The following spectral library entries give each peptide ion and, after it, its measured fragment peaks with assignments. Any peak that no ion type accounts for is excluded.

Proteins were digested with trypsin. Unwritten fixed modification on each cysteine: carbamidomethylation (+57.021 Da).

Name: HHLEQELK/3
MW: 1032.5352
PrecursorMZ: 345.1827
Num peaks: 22
86.098 48 L/I immonium
102.055 29 E immonium
147.113 44 y(1)
260.199 87 y(2)
275.127 129 b(2)
339.183 39 parent-18^3
339.514 55 parent-17^3
370.198 87 b(3)-18
371.207 64 y(6)-18^2
371.236 48 y(3)-18
388.205 39 b(3)
389.244 28 y(3)
499.285 38 y(4)-18
500.278 46 y(4)-17
517.252 59 b(4)
517.300 84 y(4)
628.332 26 y(5)-18
645.307 42 b(5)
646.338 30 y(5)
757.325 26 b(6)-17
774.358 78 b(6)
1033.542 999 parent
Chance of being right: 0.99

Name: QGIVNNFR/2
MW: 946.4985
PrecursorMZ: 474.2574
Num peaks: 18
86.099 592 L/I immonium
120.083 204 F immonium
169.061 124 b(2)-17
175.119 269 y(1)
186.089 284 b(2)
281.159 238 b(3)-18
299.168 109 b(3)
322.189 253 y(2)
380.222 129 b(4)-18
419.199 190 y(3)-17
465.256 125 parent-18^2
494.271 144 b(5)-18
533.247 362 y(4)-17
550.272 889 y(4)
632.320 140 y(5)-17
649.331 999 y(5)
762.432 252 y(6)
819.431 365 y(7)
Chance of being right: 0.99

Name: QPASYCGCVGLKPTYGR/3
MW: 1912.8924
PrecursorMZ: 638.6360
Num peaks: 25
175.122 62 y(1)
208.110 174 b(2)-18
209.094 121 b(2)-17
215.118 41 y(2)-17
232.141 42 y(2)
367.159 46 b(4)-17
378.087 108 internal CGC
378.184 59 y(3)-17
395.203 53 y(3)
496.246 58 y(4)
529.244 48 b(5)-18
575.291 89 y(5)-18
576.270 88 y(5)-17
593.303 999 y(5)
684.336 51 y(12)^2
689.276 49 b(6)-18
721.390 115 y(6)
746.292 68 b(7)-18
834.474 82 y(7)
873.490 49 y(8)-18
891.495 325 y(8)
906.335 43 b(8)-18
990.575 159 y(9)
1062.427 53 b(10)-18
1150.615 38 y(10)
Chance of being right: 0.99

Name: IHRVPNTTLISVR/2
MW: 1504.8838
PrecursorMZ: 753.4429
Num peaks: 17
223.158 355 a(2)
251.151 985 b(2)
313.152 443 internal PNT
407.253 844 b(3)
460.257 281 b(8)^2
527.285 212 internal PNTTL
628.382 352 y(11)^2
688.437 300 y(6)
744.441 212 parent-18^2
818.452 301 b(7)
901.483 633 b(8)-18
903.537 493 y(8)
919.498 493 b(8)
1000.573 999 y(9)
1004.601 371 a(9)
1032.592 633 b(9)
1099.638 915 y(10)
Chance of being right: 0.99